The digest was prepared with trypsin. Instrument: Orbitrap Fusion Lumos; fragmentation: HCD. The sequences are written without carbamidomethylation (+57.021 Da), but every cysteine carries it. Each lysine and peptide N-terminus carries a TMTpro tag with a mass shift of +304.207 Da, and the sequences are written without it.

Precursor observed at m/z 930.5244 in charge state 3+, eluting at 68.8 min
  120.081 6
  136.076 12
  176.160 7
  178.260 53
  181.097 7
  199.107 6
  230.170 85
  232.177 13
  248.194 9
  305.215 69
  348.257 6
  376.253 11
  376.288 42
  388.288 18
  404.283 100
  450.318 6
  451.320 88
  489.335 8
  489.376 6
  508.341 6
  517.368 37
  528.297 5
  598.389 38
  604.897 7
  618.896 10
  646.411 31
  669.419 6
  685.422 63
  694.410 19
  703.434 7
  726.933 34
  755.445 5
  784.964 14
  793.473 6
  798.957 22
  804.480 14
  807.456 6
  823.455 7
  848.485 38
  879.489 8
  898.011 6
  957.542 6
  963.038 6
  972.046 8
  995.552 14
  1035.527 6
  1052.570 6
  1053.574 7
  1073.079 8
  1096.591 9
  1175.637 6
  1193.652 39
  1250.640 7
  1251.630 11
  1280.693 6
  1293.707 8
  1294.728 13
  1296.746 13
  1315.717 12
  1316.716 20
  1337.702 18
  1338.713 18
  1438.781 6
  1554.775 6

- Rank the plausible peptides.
  VIEGTKTDGSPTFYSFK
Probability: 0.99

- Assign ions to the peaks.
  120.081,imm(F)
136.076,imm(Y)
181.097,PT-H2O internal
199.107,PT internal
305.215,whole tag
376.288,a1
404.283,b1
451.320,y1
489.376,a2
517.368,b2
598.389,y2
618.896,b6 2+
646.411,b3
669.419,b7 2+
685.422,y3
703.434,b4
726.933,b8 2+
755.445,b9 2+
798.957,b10 2+
804.480,b5
848.485,y4
898.011,b12 2+
963.038,b13-NH3 2+
995.552,y5
1175.637,y7-H2O
1193.652,y7
1280.693,y8
1337.702,y9
1338.713,y9 isotope

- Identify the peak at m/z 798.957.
  That's b10 2+ at m/z 798.957, in other words the first 10 residues (VIEGTKTDGS), charge 2+.

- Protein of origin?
  Kininogen-1 (Kng1, O08677), residues 59 to 75.

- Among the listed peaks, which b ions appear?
  b1, b2, b3, b4, b5, b6, b7, b8, b9, b10 and b12.

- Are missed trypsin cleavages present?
  After K6; 1 in total.